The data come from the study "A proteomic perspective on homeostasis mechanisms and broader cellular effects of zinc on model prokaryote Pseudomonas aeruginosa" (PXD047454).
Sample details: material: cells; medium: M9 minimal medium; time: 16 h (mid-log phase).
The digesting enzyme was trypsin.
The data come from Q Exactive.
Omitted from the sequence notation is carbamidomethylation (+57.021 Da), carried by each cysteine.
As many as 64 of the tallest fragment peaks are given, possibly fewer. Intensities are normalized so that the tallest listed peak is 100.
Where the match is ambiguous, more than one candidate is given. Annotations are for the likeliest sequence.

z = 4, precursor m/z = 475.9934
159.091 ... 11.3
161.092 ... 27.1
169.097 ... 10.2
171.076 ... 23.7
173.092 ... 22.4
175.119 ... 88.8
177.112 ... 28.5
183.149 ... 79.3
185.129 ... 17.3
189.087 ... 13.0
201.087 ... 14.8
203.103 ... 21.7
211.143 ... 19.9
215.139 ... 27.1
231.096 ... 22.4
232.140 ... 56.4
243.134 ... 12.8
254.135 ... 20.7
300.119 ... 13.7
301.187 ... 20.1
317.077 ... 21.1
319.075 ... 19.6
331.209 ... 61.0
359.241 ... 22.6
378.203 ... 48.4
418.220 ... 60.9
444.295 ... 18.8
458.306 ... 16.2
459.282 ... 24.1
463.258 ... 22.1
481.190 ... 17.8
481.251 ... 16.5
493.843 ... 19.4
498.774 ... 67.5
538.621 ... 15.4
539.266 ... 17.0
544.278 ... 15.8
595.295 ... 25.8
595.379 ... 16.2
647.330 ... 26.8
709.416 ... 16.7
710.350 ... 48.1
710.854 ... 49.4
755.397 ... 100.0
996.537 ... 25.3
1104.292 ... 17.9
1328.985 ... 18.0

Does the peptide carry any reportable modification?
No, none to report.

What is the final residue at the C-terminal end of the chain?
Residue: arginine (R).

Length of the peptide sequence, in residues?
The peptide is 17 residues long.

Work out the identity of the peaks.
175.119 = y1 +R, 232.140 = y2 +G, 331.209 = y3 +V, 444.295 = y4 +L, 709.416 = y6 +QH, 481.251 = y8^2+ +HD, 710.350 = y12^2+, 201.087 = b2 +EA, 539.266 = b10^2+, 173.092 = a2, 710.854 = y12^2+ isotope

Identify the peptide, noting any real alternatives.
  EAAPLTELDHDQHLVGR (99%)